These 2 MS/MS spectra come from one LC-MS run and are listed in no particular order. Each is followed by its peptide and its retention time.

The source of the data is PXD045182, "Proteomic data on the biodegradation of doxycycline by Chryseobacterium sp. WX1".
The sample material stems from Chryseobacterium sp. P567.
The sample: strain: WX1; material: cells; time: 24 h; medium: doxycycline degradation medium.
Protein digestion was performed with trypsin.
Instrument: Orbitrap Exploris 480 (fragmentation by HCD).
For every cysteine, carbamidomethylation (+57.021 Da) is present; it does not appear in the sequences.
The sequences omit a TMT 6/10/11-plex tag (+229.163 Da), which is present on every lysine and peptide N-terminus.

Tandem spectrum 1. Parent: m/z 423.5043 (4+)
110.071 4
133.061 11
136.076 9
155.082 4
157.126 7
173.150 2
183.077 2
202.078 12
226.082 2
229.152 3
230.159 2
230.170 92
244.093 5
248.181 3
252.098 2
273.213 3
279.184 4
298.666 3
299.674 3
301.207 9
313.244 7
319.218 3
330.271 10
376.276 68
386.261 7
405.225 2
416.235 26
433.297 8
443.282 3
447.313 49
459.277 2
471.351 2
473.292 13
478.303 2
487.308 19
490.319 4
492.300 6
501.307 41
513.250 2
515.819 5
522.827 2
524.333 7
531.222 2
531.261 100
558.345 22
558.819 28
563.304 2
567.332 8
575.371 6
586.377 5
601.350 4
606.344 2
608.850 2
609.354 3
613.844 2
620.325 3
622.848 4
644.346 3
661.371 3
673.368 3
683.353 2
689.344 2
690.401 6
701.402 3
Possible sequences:
1. AN(+0.98)DLKDQAK	high
Explained peaks:
110.071 4 ?
133.061 11 ?
136.076 9 ?
155.082 4 ?
157.126 7 ?
173.150 2 ?
183.077 2 ?
202.078 12 ?
226.082 2 ?
229.152 3 ?
230.159 2 ?
230.170 92 cleaved tag
244.093 5 int DQ
248.181 3 ?
252.098 2 ?
273.213 3 a1+
279.184 4 ?
298.666 3 ?
299.674 3 ?
301.207 9 b1+
313.244 7 ?
319.218 3 ?
330.271 10 ?
376.276 68 y1+
386.261 7 ?
405.225 2 ?
416.235 26 b2+
433.297 8 ?
443.282 3 ?
447.313 49 y2+
459.277 2 ?
471.351 2 int LK
473.292 13 int KD
478.303 2 ?
487.308 19 ?
490.319 4 ?
492.300 6 b5-H2O++
501.307 41 b5++
513.250 2 b3-H2O+
515.819 5 y5-NH3++
522.827 2 ?
524.333 7 y5++
531.222 2 ?
531.261 100 b3+
558.345 22 y3-NH3+
558.819 28 b6++
563.304 2 ?
567.332 8 ?
575.371 6 y3+
586.377 5 int DLK
601.350 4 int KDQ
606.344 2 ?
608.850 2 ?
609.354 3 ?
613.844 2 b7-H2O++
620.325 3 ?
622.848 4 b7++
644.346 3 b4+
661.371 3 ?
673.368 3 y4-NH3+
683.353 2 ?
689.344 2 ?
690.401 6 y4+
701.402 3 int N(+0.98)DLK
Elution time: 19.9 minutes

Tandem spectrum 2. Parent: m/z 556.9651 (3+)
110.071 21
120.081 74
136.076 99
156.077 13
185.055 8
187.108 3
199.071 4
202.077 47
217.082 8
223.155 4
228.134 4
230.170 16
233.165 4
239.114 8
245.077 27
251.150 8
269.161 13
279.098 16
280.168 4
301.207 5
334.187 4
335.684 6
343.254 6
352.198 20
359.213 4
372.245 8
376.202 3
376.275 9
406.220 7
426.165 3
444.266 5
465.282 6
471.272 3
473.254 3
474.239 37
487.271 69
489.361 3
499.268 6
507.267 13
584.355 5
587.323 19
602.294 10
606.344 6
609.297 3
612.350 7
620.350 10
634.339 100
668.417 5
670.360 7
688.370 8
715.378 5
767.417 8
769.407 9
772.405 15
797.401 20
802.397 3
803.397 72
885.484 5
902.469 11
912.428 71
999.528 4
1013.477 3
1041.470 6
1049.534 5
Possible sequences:
1. EDITDVFLTHLH	high
Explained peaks:
110.071 21 imm(H)
120.081 74 imm(F)
136.076 99 ?
156.077 13 y1+
185.055 8 ?
187.108 3 ?
199.071 4 ?
202.077 47 ?
217.082 8 ?
223.155 4 ?
228.134 4 ?
230.170 16 cleaved tag
233.165 4 ?
239.114 8 ?
245.077 27 ?
251.150 8 y2-H2O+
269.161 13 y2+
279.098 16 ?
280.168 4 ?
301.207 5 ?
334.187 4 int LTH-H2O
335.684 6 ?
343.254 6 ?
352.198 20 int LTH
359.213 4 b1+
372.245 8 ?
376.202 3 ?
376.275 9 ?
406.220 7 y3+
426.165 3 ?
444.266 5 ?
465.282 6 int LTHL
471.272 3 ?
473.254 3 ?
474.239 37 b2+
487.271 69 ?
489.361 3 ?
499.268 6 int FLTH
507.267 13 y4+
584.355 5 ?
587.323 19 b3+
602.294 10 ?
606.344 6 ?
609.297 3 ?
612.350 7 ?
620.350 10 y5+
634.339 100 ?
668.417 5 ?
670.360 7 b4-H2O+
688.370 8 b4+
715.378 5 ?
767.417 8 y6+
769.407 9 ?
772.405 15 ?
797.401 20 ?
802.397 3 ?
803.397 72 b5+
885.484 5 ?
902.469 11 b6+
912.428 71 ?
999.528 4 ?
1013.477 3 ?
1041.470 6 ?
1049.534 5 b7+
Elution time: 40.3 minutes